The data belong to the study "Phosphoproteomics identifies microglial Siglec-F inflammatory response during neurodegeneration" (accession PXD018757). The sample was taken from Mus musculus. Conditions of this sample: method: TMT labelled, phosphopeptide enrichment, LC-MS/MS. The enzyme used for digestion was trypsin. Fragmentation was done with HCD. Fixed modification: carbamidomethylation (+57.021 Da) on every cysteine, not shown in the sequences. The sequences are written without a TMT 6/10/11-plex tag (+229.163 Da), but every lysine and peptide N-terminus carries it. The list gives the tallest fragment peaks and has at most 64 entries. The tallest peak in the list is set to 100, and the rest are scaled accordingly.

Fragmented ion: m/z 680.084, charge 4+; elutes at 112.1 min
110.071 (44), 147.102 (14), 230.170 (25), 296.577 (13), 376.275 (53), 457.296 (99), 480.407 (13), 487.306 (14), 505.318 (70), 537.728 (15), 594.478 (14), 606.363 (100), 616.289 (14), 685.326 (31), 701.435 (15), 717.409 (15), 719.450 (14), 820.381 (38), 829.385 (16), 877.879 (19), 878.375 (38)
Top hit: INPYM(+15.99)SS(+79.97)PCHIEMILTEK (0.65) / INPYM(+15.99)S(+79.97)SPCHIEMILTEK (0.15)
The fragments leave the site open.
Peak identities (top candidate):
110.07: imm. H
230.17: cleaved tag
376.28: y(1)
457.30: b(2)
487.31: y(2)-H2O
505.32: y(2)
606.36: y(3)
701.44: y(4)-H2O
717.41: b(4)
719.45: y(4)
877.88: b(12)^2+
878.38: b(12)^2+ iso1